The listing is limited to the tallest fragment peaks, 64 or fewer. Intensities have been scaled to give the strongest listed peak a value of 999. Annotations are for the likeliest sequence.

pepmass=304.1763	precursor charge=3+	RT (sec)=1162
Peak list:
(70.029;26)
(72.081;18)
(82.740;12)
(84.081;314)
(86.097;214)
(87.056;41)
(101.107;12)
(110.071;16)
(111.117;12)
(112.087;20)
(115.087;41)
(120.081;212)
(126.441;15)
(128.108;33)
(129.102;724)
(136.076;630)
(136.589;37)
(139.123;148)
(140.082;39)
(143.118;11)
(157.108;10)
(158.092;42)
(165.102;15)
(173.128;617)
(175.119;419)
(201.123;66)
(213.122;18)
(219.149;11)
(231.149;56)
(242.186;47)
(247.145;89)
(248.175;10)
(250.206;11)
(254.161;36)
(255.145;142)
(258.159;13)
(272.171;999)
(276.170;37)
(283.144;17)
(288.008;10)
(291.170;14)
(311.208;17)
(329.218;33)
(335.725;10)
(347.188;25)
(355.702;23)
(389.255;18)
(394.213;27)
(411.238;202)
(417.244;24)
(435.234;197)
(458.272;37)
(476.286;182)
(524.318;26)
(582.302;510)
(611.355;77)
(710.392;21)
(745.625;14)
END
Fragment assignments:
y1+	175.119
y2+	272.171
y2++	136.589
y3+	435.234
y4+	582.302
y5+	710.392
y5++	355.702
b2+	201.123
b3+	329.218
b4+	476.286
y1-H2O+	157.108
y1-NH3+	158.092
y2-H2O+	254.161
y2-NH3+	255.145
y4-NH3++	283.144
y5-NH3++	347.188
b3-H2O+	311.208
b4-H2O+	458.272
a2+	173.128
internal LK	242.186
internal KF-CO	248.175
internal KF	276.170
internal LKF	389.255
imm(K-NH3)	84.081
imm(L/I)	86.097
imm(K)	101.107
imm(R-NH3)	112.087
imm(F)	120.081
imm(Y)	136.076
Proposed peptide: SLKFYPR
Certainty: almost certain
Formula: C44H67N11O10 | Theoretical neutral mass: 909.5072 Da | Mass error: -0.2 ppm | Matched intensity: 74% | Bonds covered: 5 of 6 | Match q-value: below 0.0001 | Protein's organism: Sordaria macrospora | Neutral mass: 909.507 Da

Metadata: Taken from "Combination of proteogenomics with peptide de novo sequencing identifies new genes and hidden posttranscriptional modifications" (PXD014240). The sample is from Sordaria macrospora. The sample: strain: R19027 (wild type); genotype: wild type; genome: PRJNA391581; material: mycelium; time: 7 days; medium: BMM liquid medium; method: trypsin digestion, pH 8. Digestion enzyme: trypsin.